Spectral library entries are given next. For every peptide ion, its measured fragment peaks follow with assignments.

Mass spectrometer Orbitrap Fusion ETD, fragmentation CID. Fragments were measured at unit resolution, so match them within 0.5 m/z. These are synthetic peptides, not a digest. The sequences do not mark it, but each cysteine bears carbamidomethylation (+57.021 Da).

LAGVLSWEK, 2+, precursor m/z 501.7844
157.0 (9) a2; 175.0 (2); 185.1 (22) b2; 186.1 (2); 228.0 (3); 232.1 (2); 242.1 (8) b3; 290.1 (2);
303.1 (6); 313.1 (37) a4; 314.2 (4); 331.1 (6); 340.4 (2); 341.2 (27) b4; 342.2 (5); 358.7 (4);
374.2 (3); 381.1 (1); 396.1 (8); 397.2 (2); 409.3 (3); 410.2 (3); 414.2 (2); 424.1 (15);
425.2 (2); 426.2 (8) a5; 445.3 (2); 454.2 (18) b5; 455.3 (3) b5 isotope; 462.2 (6) y3; 463.2 (2) y3 isotope; 470.2 (2);
473.4 (5); 482.1 (3); 483.2 (2); 484.2 (6); 485.2 (2); 486.4 (2); 487.3 (5); 492.6 (20);
493.2 (34) precursor-H2O²⁺; 495.6 (2); 517.2 (2); 523.2 (3) b6-H2O; 541.3 (3) b6; 549.1 (32) y4; 550.2 (6) y4 isotope; 579.3 (28);
580.3 (5); 630.2 (2); 662.3 (85) y5; 663.2 (21) y5 isotope; 673.3 (23); 727.4 (2) b7; 761.4 (4) y6; 775.4 (5);
818.3 (100) y7; 819.3 (31) y7 isotope; 820.2 (2); 829.4 (8); 856.4 (5) b8; 857.4 (2) b8 isotope; 889.4 (10) y8; 890.3 (4) y8 isotope
Match confidence: very high, 99%

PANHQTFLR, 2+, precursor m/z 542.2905
169.1 (2) b2; 175.1 (5) y1; 281.0 (8); 282.1 (5); 283.1 (10) b3; 288.2 (4) y2; 377.1 (4); 392.2 (8) a4 or y6-H2O²⁺;
401.3 (9) y6²⁺; 407.3 (3); 420.1 (8) b4; 432.4 (8); 435.1 (9) y3; 436.2 (2) y3 isotope; 439.8 (13); 440.9 (8);
449.6 (17); 450.3 (5); 458.3 (42) y7²⁺; 463.3 (3); 476.2 (4); 485.3 (7); 490.2 (4); 493.7 (21) y8²⁺;
494.3 (3); 498.9 (26); 499.8 (5); 501.3 (5); 510.2 (26); 510.9 (8); 513.3 (5); 514.3 (9);
520.1 (7) a5; 521.1 (3); 524.4 (24); 525.2 (9); 530.2 (3) b5-H2O; 531.2 (3) b5-NH3; 533.1 (57) precursor-H2O²⁺; 533.8 (100);
536.3 (20) y4; 537.3 (3) y4 isotope; 631.2 (3) b6-H2O; 646.3 (3) y5-H2O; 647.3 (3) y5-NH3; 649.2 (8) b6; 664.3 (34) y5; 665.3 (7) y5 isotope;
686.3 (4); 732.3 (3); 750.3 (21); 751.3 (4); 796.4 (3) b7; 801.3 (27) y6; 802.3 (5) y6 isotope; 856.3 (6);
857.3 (4); 881.3 (2); 892.3 (2) b8-NH3; 909.4 (9) b8; 915.4 (15) y7; 916.4 (4) y7 isotope; 986.4 (4) y8; 997.4 (4)
Match confidence: very high, 99%

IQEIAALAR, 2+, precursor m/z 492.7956
217.1 (7); 227.1 (7); 242.0 (8) b2; 245.0 (13); 348.2 (5); 358.1 (6); 359.0 (9) y3; 371.2 (5) b3;
378.5 (6); 379.3 (10); 400.4 (6); 401.1 (5); 405.8 (25); 407.1 (23); 408.2 (6); 417.3 (7);
418.2 (5); 428.1 (6); 429.0 (6); 430.1 (7); 436.0 (41) y8²⁺; 437.0 (14); 438.8 (14); 447.3 (6);
448.2 (7); 449.2 (7); 456.1 (10); 456.9 (6); 460.4 (6); 464.4 (34); 465.2 (12); 470.4 (15);
471.3 (6); 473.4 (16); 474.1 (66); 475.1 (27); 476.2 (8); 477.4 (7); 480.5 (8); 481.3 (11);
483.6 (100) precursor-H2O²⁺; 484.4 (31); 486.6 (30); 501.2 (6) y5; 551.5 (7); 560.7 (26); 599.5 (6); 614.4 (12) y6;
615.5 (6) y6 isotope; 617.3 (64); 624.5 (6); 626.3 (16) b6; 627.3 (5) b6 isotope; 628.6 (9); 636.3 (9); 637.3 (6);
645.4 (9); 646.2 (6); 664.5 (6); 687.4 (7); 743.3 (24) y7; 744.3 (7) y7 isotope; 758.3 (26); 759.4 (7)
Match confidence: very high, 98%

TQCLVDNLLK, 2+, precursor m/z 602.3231
195.1 (4); 212.0 (2) b2-H2O; 213.0 (1); 229.1 (3); 230.0 (26) b2; 231.0 (1); 260.1 (5) y2; 343.1 (6);
373.2 (6) y3; 375.2 (2); 383.2 (2); 390.0 (10) b3; 411.1 (3); 412.1 (5); 428.2 (2); 456.1 (2);
481.9 (2); 485.1 (3) b4-H2O; 486.4 (3); 487.5 (38) y8²⁺; 488.3 (8); 489.1 (2); 503.1 (7) b4; 510.2 (5);
542.7 (2); 545.3 (5); 546.6 (3); 551.6 (2); 552.3 (2); 563.0 (3); 567.3 (2); 569.8 (2);
573.6 (2); 574.4 (14); 575.8 (15); 579.9 (2); 584.4 (15); 585.1 (9) b5-NH3; 592.6 (4); 593.5 (23) precursor-H2O²⁺;
594.4 (3); 641.2 (2); 676.3 (6); 701.3 (25) y6; 702.3 (5) y6 isotope; 717.2 (6) b6; 775.4 (6); 814.4 (26) y7;
815.4 (6) y7 isotope; 860.3 (3); 861.3 (4); 862.4 (2); 927.3 (3) b8-NH3; 944.3 (3) b8; 957.4 (6) y8-NH3; 958.5 (2) y8-NH3 isotope;
973.5 (3); 974.4 (100) y8; 975.4 (29) y8 isotope; 976.4 (2); 1039.5 (2) b9-H2O; 1040.4 (5) b9-NH3; 1057.4 (7) b9; 1058.5 (2) b9 isotope
Match confidence: very high, 99%